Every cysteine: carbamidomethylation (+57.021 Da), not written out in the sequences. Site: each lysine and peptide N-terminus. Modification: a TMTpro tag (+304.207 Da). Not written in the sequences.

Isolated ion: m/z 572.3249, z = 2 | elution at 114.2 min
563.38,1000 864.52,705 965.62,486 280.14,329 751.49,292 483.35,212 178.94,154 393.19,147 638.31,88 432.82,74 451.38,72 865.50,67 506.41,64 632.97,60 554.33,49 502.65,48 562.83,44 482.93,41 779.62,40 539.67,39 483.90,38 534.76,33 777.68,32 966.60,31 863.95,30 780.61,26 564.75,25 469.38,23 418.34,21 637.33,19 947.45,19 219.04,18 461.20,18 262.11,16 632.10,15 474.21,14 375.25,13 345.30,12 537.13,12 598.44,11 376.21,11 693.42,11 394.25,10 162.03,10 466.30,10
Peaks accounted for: 178.94 (y1) | 280.14 (y2) | 393.19 (y3) | 506.41 (y4) | 418.34 (b1) | 638.31 (b3) | 751.49 (b4) | 864.52 (b5) | 965.62 (b6) | 563.38 (prec-H2O²⁺) | 394.25 (y3 M+1) | 865.50 (b5 M+1) | 966.60 (b6 M+1)
Candidates:
1) LGYILTC [99%]
PTMs: only the fixed ones; Intensity explained: 76%; Specificity: one end was not made by the enzyme

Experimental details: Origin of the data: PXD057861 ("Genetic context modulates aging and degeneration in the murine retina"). The specimen is from Mus musculus. Experimental condition: material: retina; mixed conditions: nine mouse strains at 4, 12 and 18 months, both sexes, plus pooled carrier channel. The peptides come from proteins digested with trypsin. How were the spectra acquired? On Orbitrap Eclipse, using CID. Low-resolution MS/MS; allow 0.5 m/z on fragment masses.